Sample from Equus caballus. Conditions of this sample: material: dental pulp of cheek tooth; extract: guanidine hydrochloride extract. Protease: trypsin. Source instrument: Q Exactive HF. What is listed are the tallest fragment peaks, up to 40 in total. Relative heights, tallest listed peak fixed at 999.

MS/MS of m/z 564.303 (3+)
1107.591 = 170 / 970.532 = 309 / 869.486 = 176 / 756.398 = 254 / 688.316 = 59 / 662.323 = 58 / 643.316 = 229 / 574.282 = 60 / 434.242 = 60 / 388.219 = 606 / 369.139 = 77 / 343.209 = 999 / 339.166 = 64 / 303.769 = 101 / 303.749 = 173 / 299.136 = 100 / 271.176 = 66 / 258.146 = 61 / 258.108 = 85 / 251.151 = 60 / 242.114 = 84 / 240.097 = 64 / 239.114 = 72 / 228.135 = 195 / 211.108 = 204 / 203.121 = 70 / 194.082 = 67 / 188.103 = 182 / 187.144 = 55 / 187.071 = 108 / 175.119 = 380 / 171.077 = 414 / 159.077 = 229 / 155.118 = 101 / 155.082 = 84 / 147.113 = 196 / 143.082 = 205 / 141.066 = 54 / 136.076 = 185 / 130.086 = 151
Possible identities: {"VQEQVHTLLGQDPAR": 0.99}
Formula: C72H119N23O24; Theoretical neutral mass: 1689.8798 Da; Intensity explained: 47%; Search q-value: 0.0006; Source protein: Cytoskeleton associated protein 4 (CKAP4, F6VUR4); Species: Equus caballus; Precursor neutral mass: 1689.887 Da; Stretches of unproven order: V1-Q2, E3-V5, G10-D12, P13-A14
Explained peaks:
  175.119 y1
  343.209 y3
  643.316 y6
  756.398 y7
  869.486 y8
  970.532 y9
  1107.591 y10
  228.135 b2
  211.108 b2-17
  339.166 b3-18
  239.114 int HT
  240.097 int QE-18
  258.108 int QE